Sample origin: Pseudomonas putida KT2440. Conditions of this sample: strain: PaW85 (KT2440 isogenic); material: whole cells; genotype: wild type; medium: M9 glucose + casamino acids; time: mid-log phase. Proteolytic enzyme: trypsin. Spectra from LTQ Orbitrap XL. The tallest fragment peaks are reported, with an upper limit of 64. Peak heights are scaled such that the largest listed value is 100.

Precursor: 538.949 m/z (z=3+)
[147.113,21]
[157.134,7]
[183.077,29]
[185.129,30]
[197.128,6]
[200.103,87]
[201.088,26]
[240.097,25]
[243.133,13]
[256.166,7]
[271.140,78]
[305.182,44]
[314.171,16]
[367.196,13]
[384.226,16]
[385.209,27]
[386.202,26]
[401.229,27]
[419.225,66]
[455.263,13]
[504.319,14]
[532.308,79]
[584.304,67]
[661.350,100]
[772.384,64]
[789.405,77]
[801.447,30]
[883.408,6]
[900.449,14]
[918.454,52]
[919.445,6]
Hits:
1. AQALAEIEQELNSAK (prob. 99%)
PTMs: none; Calculated monoisotopic mass: 1613.8261 Da; Matched intensity: 89%; From protein: ATP synthase subunit b (atpF, Q88BX0); Protein positions: 103-117; Neutral mass: 1613.825 Da
Ion assignments:
* 147.113 = y1
* 157.134 = AL-CO internal
* 183.077 = b2-NH3
* 185.129 = AL internal
* 200.103 = b2
* 201.088 = AE internal
* 243.133 = EI internal
* 256.166 = ALA internal
* 271.140 = b3
* 305.182 = y3
* 314.171 = LAE internal
* 367.196 = b4-NH3
* 384.226 = b4
* 385.209 = ALAE internal
* 386.202 = y7-H2O²⁺
* 419.225 = y4
* 455.263 = b5
* 532.308 = y5
* 584.304 = b6
* 661.350 = y6
* 772.384 = y7-NH3
* 789.405 = y7
* 900.449 = y8-H2O
* 918.454 = y8